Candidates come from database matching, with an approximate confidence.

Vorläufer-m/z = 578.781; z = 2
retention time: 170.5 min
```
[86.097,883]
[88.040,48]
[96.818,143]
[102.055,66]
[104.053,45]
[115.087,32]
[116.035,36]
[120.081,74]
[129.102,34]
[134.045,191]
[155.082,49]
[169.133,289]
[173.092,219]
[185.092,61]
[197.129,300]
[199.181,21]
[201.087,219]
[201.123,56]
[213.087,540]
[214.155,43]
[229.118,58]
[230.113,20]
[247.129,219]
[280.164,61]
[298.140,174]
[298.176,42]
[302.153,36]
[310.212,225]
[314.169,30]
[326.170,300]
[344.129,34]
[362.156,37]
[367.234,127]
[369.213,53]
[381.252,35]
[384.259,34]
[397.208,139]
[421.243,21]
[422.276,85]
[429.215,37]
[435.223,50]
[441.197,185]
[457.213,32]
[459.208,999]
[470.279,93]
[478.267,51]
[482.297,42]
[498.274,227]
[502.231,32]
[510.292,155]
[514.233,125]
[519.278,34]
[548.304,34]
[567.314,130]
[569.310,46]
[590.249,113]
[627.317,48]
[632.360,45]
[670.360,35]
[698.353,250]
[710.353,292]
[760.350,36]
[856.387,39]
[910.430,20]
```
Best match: AEPVLGMPDLD
Conf.: near certain
Mods: none
Molecular formula: C50H81N11O18S
Explained intensity: 79%
Backbone bonds with an ion: 9 of 10
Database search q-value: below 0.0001
Measured neutral mass: 1155.547 Da
Order not shown by the fragments: A1-E2
Identified fragments: 134.045 -> y(1), 247.129 -> y(2), 362.156 -> y(3), 459.208 -> y(4), 590.249 -> y(5), 760.350 -> y(7), 201.087 -> b(2), 298.140 -> b(3), 397.208 -> b(4), 510.292 -> b(5), 567.314 -> b(6), 698.353 -> b(7), 910.430 -> b(9), 116.035 -> y(1)-18, 229.118 -> y(2)-18, 441.197 -> y(4)-18, 173.092 -> a(2), 369.213 -> a(4), 482.297 -> a(5), 670.360 -> a(7), 169.133 -> int PV-28, 185.092 -> int PD-28, 197.129 -> int PV, 213.087 -> int PD, 302.153 -> int LGM, 310.212 -> int PVL, 326.170 -> int EPV, 344.129 -> int MPD, 367.234 -> int PVLG, 457.213 -> int MPDL, 498.274 -> int PVLGM, 86.097 -> L/I immonium, 88.040 -> D immonium, 102.055 -> E immonium, 104.053 -> M immonium

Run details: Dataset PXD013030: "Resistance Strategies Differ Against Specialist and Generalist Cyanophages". The sample: organism: Synechococcus; treatment: uninfected. The peptides come from proteins digested with trypsin. MS2 spectra: HCD, acquired on Q Exactive.